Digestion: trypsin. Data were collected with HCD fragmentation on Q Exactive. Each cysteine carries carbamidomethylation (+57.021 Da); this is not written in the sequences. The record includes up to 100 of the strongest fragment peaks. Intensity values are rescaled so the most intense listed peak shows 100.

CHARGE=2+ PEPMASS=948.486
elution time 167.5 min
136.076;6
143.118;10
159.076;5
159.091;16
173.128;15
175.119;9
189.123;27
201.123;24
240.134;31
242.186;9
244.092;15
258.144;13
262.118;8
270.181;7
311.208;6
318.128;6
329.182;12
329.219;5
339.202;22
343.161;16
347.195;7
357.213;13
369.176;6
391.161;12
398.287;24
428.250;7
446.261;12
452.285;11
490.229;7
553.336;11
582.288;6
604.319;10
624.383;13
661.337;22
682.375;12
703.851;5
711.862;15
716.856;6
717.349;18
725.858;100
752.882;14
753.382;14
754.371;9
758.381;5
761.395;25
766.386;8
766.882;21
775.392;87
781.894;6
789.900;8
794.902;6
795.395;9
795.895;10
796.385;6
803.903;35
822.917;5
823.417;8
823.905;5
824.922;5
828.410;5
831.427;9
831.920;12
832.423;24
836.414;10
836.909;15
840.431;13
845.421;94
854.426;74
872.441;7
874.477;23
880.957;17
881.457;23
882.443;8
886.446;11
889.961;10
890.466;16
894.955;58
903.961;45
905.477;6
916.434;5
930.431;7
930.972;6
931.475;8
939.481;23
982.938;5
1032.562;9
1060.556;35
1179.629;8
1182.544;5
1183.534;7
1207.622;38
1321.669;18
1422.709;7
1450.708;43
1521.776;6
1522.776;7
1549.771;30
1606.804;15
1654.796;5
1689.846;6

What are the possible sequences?
IKRPESYWFNEVGTVA (almost certain)

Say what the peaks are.
189.12 = y2, 347.20 = y4, 446.26 = y5, 836.41 = y8, 1654.80 = y14, 242.19 = b2, 398.29 = b3, 624.38 = b5, 874.48 = b7, 1060.56 = b8, 1207.62 = b9, 604.32 = b9^2+, 1321.67 = b10, 661.34 = b10^2+, 1450.71 = b11, 725.86 = b11^2+, 1549.77 = b12, 775.39 = b12^2+, 1606.80 = b13, 803.90 = b13^2+, 854.43 = b14^2+, 903.96 = b15^2+, 329.18 = y4-H2O, 428.25 = y5-H2O, 716.86 = b11-H2O^2+, 717.35 = b11-NH3^2+, 766.39 = b12-H2O^2+, 766.88 = b12-NH3^2+, 794.90 = b13-H2O^2+, 795.40 = b13-NH3^2+, 1689.85 = b14-H2O, 845.42 = b14-H2O^2+, 894.96 = b15-H2O^2+, 1032.56 = a8, 1179.63 = a9, 1422.71 = a11, 1521.78 = a12, 939.48 = precursor-H2O^2+, 159.08 = internal-GT, 173.13 = internal-TV-CO, 201.12 = internal-TV, 240.13 = internal-VGT-H2O, 244.09 = internal-NE, 258.14 = internal-VGT, 262.12 = internal-FN, 343.16 = internal-NEV, 357.21 = internal-VGTV, 391.16 = internal-FNE, 490.23 = internal-FNEV, 136.08 = imm(Y), 159.09 = imm(W), 795.90 = b13-NH3^2+ iso1, 1522.78 = a12 iso1

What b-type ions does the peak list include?
b2, b3, b5, b7, b8, b9, b10, b11, b12, b13, b14 and b15.

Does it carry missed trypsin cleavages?
1: after K2.